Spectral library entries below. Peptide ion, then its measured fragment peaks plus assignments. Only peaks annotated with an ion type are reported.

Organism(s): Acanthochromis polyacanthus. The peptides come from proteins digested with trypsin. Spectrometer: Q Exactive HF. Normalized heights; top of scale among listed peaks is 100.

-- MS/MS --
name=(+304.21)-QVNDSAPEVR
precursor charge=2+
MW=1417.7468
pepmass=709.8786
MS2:
1) 101.071   11 imm(Q)
2) 175.119   88 y1
3) 257.161   11 y2-NH3
4) 274.187   100 y2
5) 433.268   72 b1
6) 483.256   25 y4-NH3
7) 500.283   19 y4
8) 532.336   13 b2
9) 571.318   10 y5
10) 658.351   66 y6
11) 761.407   26 b4
12) 887.418   24 y8
13) 919.475   20 b6
14) 986.489   46 y9
15) 1145.562   11 b8
Certainty: confident, 99%

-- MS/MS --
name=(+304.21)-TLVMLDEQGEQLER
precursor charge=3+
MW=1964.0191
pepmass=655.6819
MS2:
1) 101.071   21 imm(Q)
2) 102.055   23 imm(E)
3) 104.053   85 imm(M)
4) 158.093   12 y1-NH3
5) 175.119   100 y1
6) 304.162   19 y2
7) 305.210   15 cleaved tag
8) 315.129   16 int(EQG)
9) 360.160   11 int(MLD)
10) 378.262   17 a1
11) 417.245   15 y3
12) 501.331   44 b2-H2O
13) 519.344   22 b2
14) 545.304   24 y4
15) 600.399   84 b3-H2O
16) 618.410   51 b3
17) 674.348   8 y5
18) 749.449   20 b4
19) 842.404   16 y7-NH3
20) 859.432   27 y7
21) 959.554   14 b6-H2O
22) 970.457   15 y8-H2O
23) 988.463   29 y8
24) 1103.493   47 y9
25) 1216.576   16 y10
Certainty: confident, 99%

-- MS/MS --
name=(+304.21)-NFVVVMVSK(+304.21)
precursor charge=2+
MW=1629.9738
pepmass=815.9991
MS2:
1) 305.210   100 cleaved tag
2) 419.249   84 b1
3) 451.316   95 y1
4) 538.342   88 y2
5) 566.319   71 b2
6) 637.410   36 y3
7) 665.392   87 b3
8) 764.460   72 b4
9) 768.459   30 y4
10) 863.527   54 b5
11) 867.528   24 y5
12) 966.595   22 y6
13) 994.568   37 b6
14) 1065.657   18 y7
15) 1093.639   27 b7
Certainty: probable, 90%

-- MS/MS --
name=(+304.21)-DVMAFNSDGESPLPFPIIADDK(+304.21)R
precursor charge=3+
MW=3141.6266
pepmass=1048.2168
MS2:
1) 157.097   14 int(SP-CO)
2) 175.119   36 y1
3) 183.150   52 int(PL-CO)
4) 185.093   11 int(SP)
5) 211.145   41 int(PL)
6) 217.134   70 int(PF-CO)
7) 245.128   24 int(PF)
8) 304.211   9 y2^2
9) 305.209   31 cleaved tag
10) 324.226   7 int(PII)
11) 342.180   8 int(PFP)
12) 420.237   100 b1
13) 464.178   7 int(FNSD)
14) 519.307   52 b2
15) 607.418   81 y2
16) 616.362   12 y8^2
17) 650.346   74 b3
18) 721.382   76 b4
19) 837.461   8 y4
20) 868.456   57 b5
21) 908.500   26 y5
22) 982.490   31 b6
23) 1021.603   11 y6
24) 1069.521   22 b7
25) 1134.668   9 y7
26) 1184.551   36 b8
27) 1231.733   94 y8
28) 1370.607   15 b10
29) 1439.630   12 b11-H2O
30) 1457.647   34 b11
31) 1475.847   67 y10
Certainty: confident, 99%

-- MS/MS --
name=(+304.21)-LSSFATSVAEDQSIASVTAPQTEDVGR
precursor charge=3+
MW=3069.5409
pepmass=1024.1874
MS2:
1) 101.071   7 imm(Q)
2) 102.056   6 imm(E)
3) 173.128   6 int(SI-CO)
4) 175.119   20 y1
5) 198.088   11 int(QS-H2O)
6) 201.087   15 int(AE)
7) 201.123   8 int(SI)
8) 216.098   7 int(QS)
9) 232.140   14 y2
10) 244.092   13 int(DQ)
11) 270.145   6 int(TAP)
12) 305.210   13 cleaved tag
13) 316.113   10 int(AED)
14) 331.209   41 y3
15) 418.294   34 b1
16) 446.235   11 y4
17) 505.327   8 b2
18) 676.326   6 y6
19) 739.429   12 b4
20) 810.462   23 b5
21) 901.438   100 y8
22) 911.512   18 b6
23) 972.474   36 y9
24) 980.535   18 b7-H2O
25) 998.544   18 b7
26) 1073.523   67 y10
27) 1079.605   26 b8-H2O
28) 1097.613   24 b8
29) 1168.649   25 b9
30) 1172.599   14 y11
31) 1259.620   24 y12
32) 1297.697   18 b10
33) 1330.659   28 y13
Certainty: confident, 99%

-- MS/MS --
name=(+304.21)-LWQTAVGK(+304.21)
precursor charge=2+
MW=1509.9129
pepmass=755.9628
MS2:
1) 305.210   52 cleaved tag
2) 390.301   17 a1
3) 418.294   100 b1
4) 451.316   49 y1
5) 508.337   45 y2
6) 576.380   10 a2
7) 604.376   21 b2
8) 607.407   17 y3
9) 678.442   16 y4
10) 704.442   6 a3
11) 732.430   21 b3
12) 779.494   20 y5
13) 833.480   10 b4
14) 890.528   10 y6-NH3
15) 904.516   18 b5
16) 907.545   12 y6
17) 1003.589   12 b6
18) 1093.626   27 y7
Certainty: confident, 99%